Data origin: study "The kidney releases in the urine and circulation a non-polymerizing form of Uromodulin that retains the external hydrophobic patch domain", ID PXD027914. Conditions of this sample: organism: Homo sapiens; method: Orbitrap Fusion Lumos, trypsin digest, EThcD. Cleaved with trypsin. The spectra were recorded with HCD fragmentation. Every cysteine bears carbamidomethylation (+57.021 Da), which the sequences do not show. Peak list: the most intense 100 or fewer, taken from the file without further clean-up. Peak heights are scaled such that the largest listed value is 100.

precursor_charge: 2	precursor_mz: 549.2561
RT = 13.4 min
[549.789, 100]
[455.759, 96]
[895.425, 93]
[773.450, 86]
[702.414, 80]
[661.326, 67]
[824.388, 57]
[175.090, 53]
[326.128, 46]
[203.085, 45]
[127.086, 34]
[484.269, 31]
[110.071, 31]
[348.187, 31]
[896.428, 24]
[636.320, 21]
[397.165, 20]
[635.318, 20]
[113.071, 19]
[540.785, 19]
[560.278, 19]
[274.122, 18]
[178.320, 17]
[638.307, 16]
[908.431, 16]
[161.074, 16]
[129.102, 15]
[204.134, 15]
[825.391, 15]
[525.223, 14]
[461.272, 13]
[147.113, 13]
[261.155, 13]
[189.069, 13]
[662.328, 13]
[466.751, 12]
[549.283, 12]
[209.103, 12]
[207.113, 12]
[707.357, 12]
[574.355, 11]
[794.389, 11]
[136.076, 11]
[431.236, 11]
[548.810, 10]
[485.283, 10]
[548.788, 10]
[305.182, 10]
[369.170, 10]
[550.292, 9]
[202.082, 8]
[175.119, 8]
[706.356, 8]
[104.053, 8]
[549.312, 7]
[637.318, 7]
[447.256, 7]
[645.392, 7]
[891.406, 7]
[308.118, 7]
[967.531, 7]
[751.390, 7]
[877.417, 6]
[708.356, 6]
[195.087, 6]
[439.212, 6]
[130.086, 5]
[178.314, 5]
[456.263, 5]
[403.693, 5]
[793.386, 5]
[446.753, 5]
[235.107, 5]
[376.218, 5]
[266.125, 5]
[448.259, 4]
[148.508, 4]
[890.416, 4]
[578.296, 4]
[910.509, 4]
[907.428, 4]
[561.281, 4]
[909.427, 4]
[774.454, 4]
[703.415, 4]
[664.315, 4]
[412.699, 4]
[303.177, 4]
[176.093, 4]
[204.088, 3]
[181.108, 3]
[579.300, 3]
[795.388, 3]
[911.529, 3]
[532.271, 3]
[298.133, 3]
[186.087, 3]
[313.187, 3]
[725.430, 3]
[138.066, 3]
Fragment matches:
y7: 895.425
y5: 661.326
y6: 824.388
a2: 175.090
b2: 203.085
y7 isotope: 896.428
y4: 560.278
b3: 274.122
y6 isotope: 825.391
y5 isotope: 662.328
imm. Y: 136.076
y3: 431.236
y1: 175.119
imm. M: 104.053
y7-H2O: 877.417
y7-H2O++: 439.212
y6-H2O++: 403.693
y4 isotope: 561.281
y6++: 412.699
y2: 303.177
a2 isotope: 176.093
b2 isotope: 204.088
First choice: AMAYTEQQR - 99%
Modified residues: none
Precursor mass error: +0.5 ppm
Cleavages seen: 7 of 8
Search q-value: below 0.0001
Likely also present: MGHAGAIISGGK, 2+, precursor 549.79. Ions: y1 147.113, b2 189.069, y2 204.134, y3 261.155, b3 326.128, y4 348.187, b4 397.165, y5 461.272, b6 525.223, y6 574.355, b7 638.307, y7 645.392, y8 702.414, b8 751.390, y9 773.450, y10 910.509, y11 967.531